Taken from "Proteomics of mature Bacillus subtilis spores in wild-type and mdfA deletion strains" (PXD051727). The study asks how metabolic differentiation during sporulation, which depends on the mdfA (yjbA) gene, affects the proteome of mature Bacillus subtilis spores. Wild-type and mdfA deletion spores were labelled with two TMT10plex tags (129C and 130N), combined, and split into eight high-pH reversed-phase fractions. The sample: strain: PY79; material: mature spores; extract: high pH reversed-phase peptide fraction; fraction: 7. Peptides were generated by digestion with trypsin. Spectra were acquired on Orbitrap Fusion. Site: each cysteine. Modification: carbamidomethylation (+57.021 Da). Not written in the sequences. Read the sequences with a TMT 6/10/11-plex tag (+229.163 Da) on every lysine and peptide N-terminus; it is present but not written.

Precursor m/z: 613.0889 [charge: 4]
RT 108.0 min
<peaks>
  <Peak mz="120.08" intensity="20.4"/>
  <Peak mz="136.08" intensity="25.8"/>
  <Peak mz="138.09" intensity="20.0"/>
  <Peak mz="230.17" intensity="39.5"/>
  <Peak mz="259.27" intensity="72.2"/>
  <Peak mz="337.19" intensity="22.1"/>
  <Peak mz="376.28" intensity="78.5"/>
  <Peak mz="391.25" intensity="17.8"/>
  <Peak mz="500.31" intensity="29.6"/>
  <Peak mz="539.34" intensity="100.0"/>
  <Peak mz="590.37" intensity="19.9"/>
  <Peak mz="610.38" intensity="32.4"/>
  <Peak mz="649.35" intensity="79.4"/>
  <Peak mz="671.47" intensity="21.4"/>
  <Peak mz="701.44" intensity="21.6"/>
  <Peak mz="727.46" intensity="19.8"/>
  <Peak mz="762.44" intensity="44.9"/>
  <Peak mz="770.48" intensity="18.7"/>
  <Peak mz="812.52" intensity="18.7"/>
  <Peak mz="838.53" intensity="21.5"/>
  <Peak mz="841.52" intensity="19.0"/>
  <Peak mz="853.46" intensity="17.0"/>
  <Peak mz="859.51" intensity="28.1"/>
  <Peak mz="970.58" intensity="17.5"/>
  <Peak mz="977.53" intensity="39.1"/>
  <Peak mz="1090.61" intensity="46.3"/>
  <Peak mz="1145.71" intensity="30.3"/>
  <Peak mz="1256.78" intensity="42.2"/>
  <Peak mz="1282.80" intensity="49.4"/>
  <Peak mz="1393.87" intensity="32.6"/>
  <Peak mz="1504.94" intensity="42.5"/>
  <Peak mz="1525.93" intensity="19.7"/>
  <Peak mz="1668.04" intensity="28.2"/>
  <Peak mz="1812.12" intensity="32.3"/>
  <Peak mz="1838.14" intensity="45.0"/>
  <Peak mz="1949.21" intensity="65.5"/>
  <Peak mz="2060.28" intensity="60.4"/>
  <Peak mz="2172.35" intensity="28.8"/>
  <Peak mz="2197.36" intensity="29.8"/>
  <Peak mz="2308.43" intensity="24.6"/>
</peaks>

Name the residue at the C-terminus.
Lysine (K)

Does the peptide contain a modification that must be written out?
Yes, as follows: oxidation on M9.

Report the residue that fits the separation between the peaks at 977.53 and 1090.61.
Peak-to-peak difference 113.08; matches leucine or isoleucine (L/I), residue mass 113.08.

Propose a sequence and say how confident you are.
FNTGISQLM(ox)VFINEAYK
Reliability: 0.90

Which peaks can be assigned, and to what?
376.28 (y1), 539.34 (y2), 610.38 (y3), 853.46 (y5), 649.35 (b4), 762.44 (b5), 977.53 (b7), 1090.61 (b8), 120.08 (imm F), 136.08 (imm Y), 230.17 (cleaved tag)

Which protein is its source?
Leucine--tRNA ligase (leuS, P36430), residues 673 to 689.

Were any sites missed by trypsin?
Count: 0.

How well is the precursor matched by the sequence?
That is an error of +5.6 ppm, since the calculated m/z is 613.0855.

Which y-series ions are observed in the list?
y1, y2, y3 and y5.